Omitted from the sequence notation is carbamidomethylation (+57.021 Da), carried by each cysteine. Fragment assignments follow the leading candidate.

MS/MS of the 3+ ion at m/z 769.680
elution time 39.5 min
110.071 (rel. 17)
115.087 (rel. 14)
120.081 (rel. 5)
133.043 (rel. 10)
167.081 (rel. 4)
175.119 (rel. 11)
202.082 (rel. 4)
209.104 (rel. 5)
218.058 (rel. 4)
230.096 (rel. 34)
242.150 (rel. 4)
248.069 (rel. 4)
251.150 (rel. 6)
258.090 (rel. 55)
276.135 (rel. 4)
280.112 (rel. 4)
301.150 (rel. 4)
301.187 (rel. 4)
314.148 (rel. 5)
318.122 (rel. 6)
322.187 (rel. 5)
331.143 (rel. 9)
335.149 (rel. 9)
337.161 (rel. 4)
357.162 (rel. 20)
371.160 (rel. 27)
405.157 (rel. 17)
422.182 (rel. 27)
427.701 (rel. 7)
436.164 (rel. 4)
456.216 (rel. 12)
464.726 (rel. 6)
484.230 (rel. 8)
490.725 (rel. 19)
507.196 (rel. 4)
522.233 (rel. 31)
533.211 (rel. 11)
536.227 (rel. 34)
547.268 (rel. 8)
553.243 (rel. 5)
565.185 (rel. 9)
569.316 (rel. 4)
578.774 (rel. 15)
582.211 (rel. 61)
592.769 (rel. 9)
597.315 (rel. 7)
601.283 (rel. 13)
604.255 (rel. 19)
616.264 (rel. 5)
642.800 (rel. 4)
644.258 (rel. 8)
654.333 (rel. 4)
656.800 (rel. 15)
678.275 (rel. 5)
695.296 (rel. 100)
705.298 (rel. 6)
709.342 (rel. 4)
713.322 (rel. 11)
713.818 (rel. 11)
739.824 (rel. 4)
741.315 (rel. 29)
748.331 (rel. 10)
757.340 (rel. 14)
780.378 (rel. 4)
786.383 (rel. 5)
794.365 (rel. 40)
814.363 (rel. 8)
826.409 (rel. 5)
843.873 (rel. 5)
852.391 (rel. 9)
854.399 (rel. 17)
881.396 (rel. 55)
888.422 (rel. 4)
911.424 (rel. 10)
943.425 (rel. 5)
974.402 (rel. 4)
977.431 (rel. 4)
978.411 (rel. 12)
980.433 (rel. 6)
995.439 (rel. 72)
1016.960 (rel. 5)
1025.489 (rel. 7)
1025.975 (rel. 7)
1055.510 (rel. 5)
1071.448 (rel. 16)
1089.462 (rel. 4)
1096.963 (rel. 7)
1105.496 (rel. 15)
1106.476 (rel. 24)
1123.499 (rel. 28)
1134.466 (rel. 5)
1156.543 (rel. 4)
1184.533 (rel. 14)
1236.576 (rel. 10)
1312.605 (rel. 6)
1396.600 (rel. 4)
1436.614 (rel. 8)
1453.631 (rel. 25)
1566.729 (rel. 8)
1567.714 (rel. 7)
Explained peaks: 175.12 (y(1)), 335.15 (y(2)), 422.18 (y(3)), 582.21 (y(4)), 695.30 (y(5)), 794.37 (y(6)), 881.40 (y(7)), 995.44 (y(8)), 1123.50 (y(9)), 1236.58 (y(10)), 1396.60 (y(11)), 1453.63 (y(12)), 1566.73 (y(13)), 852.39 (y(14)++), 1105.50 (y(18)++), 258.09 (b(2)), 405.16 (b(3)), 533.21 (b(4)), 604.26 (b(5)), 741.32 (b(6)), 371.16 (b(6)++), 854.40 (b(7)), 427.70 (b(7)++), 911.42 (b(8)), 456.22 (b(8)++), 1071.45 (b(9)), 536.23 (b(9)++), 1184.53 (b(10)), 592.77 (b(10)++), 656.80 (b(11)++), 713.82 (b(12)++), 757.34 (b(13)++), 943.43 (b(16)++), 318.12 (y(2)-NH3), 565.19 (y(4)-NH3), 678.28 (y(5)-NH3), 977.43 (y(8)-H2O), 978.41 (y(8)-NH3), 1106.48 (y(9)-NH3), 553.24 (y(9)-H2O++), 1436.61 (y(12)-NH3), 843.87 (y(14)-NH3++), 1016.96 (y(17)-NH3++), 748.33 (b(13)-H2O++), 230.10 (a(2)), 713.32 (a(6)), 1156.54 (a(10)), 202.08 (NS internal), 209.10 (AH internal), 218.06 (GC internal), 242.15 (LQ internal), 248.07 (CS internal), 251.15 (HL internal), 276.14 (FQ internal), 301.15 (NSV internal), 322.19 (AHL internal), 331.14 (LGC internal), 337.16 (QAH internal), 436.16 (CFQ internal), 484.23 (FQAH internal), 110.07 (immonium H), 120.08 (immonium F), 133.04 (immonium C(cam))
Plausible peptides:
  PCFQAHLGCLQNSVLCSCR, probability 0.99
Matched intensity: 79%; Bonds covered: 18 of 18; Precursor neutral mass: 2306.018 Da

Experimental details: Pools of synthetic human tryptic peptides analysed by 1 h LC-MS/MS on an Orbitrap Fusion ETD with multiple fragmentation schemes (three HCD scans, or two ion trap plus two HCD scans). The sample: run type: standard. MS/MS fragmentation: HCD. Material: synthetic peptides.